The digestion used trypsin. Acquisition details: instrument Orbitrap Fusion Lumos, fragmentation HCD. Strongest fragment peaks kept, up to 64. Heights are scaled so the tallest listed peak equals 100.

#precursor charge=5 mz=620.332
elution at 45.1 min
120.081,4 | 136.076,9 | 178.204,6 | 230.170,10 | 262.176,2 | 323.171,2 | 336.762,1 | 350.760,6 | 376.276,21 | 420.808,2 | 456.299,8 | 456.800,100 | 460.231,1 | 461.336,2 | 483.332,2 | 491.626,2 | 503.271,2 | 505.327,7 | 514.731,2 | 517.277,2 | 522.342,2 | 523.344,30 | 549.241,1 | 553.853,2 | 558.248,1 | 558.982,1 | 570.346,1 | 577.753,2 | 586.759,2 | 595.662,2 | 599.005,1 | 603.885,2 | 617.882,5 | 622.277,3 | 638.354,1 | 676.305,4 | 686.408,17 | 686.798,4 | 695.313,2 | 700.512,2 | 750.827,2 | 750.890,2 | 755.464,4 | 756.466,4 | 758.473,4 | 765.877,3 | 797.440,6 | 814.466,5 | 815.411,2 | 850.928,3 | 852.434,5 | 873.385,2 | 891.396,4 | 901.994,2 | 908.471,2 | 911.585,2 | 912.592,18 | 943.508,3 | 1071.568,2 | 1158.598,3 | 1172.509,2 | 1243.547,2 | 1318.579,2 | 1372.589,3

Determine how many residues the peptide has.
21 amino acid residues.

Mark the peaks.
120.081: imm. F
136.076: imm. Y
230.170: intact tag
262.176: y2++
323.171: internal-PPQ
350.760: b2++
376.276: y1+
456.800: b4++
460.231: internal-PPQH
491.626: b9+++
505.327: b5++
523.344: y2+
553.853: b6++
558.982: b11+++
570.346: internal-K[TMT6plex]PD
617.882: b7++
676.305: internal-PPQHTD
686.408: y3+
700.512: b2+
797.440: y4-NH3+
814.466: y4+
901.994: b12++
912.592: b4+
943.508: y5+
1071.568: y7+
1158.598: y8+

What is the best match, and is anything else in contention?
1) [TMT6plex]-LK[TMT6plex]PDPPQHTDSQHSGAEQYFK[TMT6plex] - high, 99%

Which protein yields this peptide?
Myotubularin-related protein 10 (Mtmr10, Q7TPM9), residues 608 to 628.